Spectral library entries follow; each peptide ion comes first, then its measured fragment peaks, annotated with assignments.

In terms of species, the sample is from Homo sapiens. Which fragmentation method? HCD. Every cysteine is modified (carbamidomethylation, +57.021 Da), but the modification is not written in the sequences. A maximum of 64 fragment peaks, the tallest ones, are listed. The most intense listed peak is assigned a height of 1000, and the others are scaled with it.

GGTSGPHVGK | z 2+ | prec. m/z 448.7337
(115.0508, 73) b2
(129.1026, 174) y1-18
(130.0866, 85) y1-17
(147.1131, 143) y1
(159.0766, 49) GT internal
(161.0922, 48) TS-28 internal
(170.0927, 302)
(171.0765, 142) TS-18 internal
(186.1241, 103) y2-18
(188.1033, 93) a3
(189.0876, 75) TS internal
(198.0877, 180) b3-18
(204.1347, 762) y2
(216.0983, 217) b3
(228.0982, 79)
(235.1196, 120) PH internal
(237.1352, 51) HV internal
(240.0984, 114)
(257.1250, 95)
(267.1090, 81)
(269.1609, 61) y5^2
(285.1201, 203) b4-18
(292.1404, 77) GPH internal
(297.6711, 84) y6^2
(303.2032, 419) y3
(324.1320, 55)
(332.1835, 55) y7-18^2
(334.1875, 46) PHV internal
(341.1881, 288) y7^2
(342.1417, 108) b5-18
(361.0269, 88)
(362.0269, 147)
(363.2161, 53)
(365.1889, 53)
(373.7016, 175)
(374.1987, 102)
(379.1727, 95) SGPH internal
(382.7066, 410) y8-18^2
(391.2101, 161) GPHV internal
(391.7121, 303) y8^2
(411.2173, 179) y9-18^2
(417.7187, 46)
(420.2231, 92) y9^2
(421.7169, 77)
(430.7227, 214)
(439.7281, 877) precursor-18^2
(440.2232, 318) precursor-17^2
(478.2419, 210)
(537.3156, 445) y5
(566.2709, 48) a7
(576.2527, 142) b7-18
(576.3301, 61)
(594.2603, 108) b7
(594.3398, 793) y6
(647.3305, 98)
(657.3099, 54)
(663.3627, 66) y7-18
(665.3373, 163) a8
(675.3210, 204) b8-18
(681.3686, 1000) y7
(693.3320, 209) b8
(732.3419, 51) b9-18
(750.3561, 75) b9
(782.4184, 105) y8
Estimated probability: 99%